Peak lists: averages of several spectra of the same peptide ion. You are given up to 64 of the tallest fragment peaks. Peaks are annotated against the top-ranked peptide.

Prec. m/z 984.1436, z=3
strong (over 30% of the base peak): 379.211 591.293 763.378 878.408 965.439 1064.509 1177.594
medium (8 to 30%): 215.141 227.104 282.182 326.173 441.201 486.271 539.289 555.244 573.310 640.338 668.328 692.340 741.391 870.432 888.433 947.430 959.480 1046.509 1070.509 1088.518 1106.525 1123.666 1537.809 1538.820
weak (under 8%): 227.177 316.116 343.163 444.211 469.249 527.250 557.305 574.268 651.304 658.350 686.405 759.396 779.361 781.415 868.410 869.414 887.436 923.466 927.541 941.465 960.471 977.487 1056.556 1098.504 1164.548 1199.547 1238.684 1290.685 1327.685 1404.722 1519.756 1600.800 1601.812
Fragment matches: y3 +GFR at 379.211 | y5 +PD at 591.293 | y6 +T at 692.340 | y7 +A at 763.378 | y8 +D at 878.408 | y9 +S at 965.439 | y10 +V at 1064.509 | y11 +L at 1177.594 | y12 +L at 1290.685 | y13 +N at 1404.722 | y14 +D at 1519.756 | b2 +TI at 215.141 | b10 at 977.487 | b11 +E at 1106.525 | y5-17 at 574.268 | y9-18 at 947.430 | y15-18 at 1600.800 | b7-18 at 658.350 | b8-18 at 759.396 | b9-18 at 888.433 | b10-18 at 959.480 | b11-18 at 1088.518 | internal-EP at 227.104 | internal-LL at 227.177 | internal-PEV at 326.173 | internal-DNL at 343.163 | internal-PEVD at 441.201 | internal-PEVDN at 555.244 | internal-PEVDNL at 668.328 | b10-18+i at 960.471 | y15-18+i at 1601.812
Possible peptides:
1. TISTTATTEAEPEVDNLLVSDATPDGFR (very high, 99%)
PTMs: none; Theoretical neutral mass: 2949.4091 Da; Share of listed intensity explained: 72%

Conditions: The sample analysed here came from Mus musculus. The peptide ions were fragmented by HCD.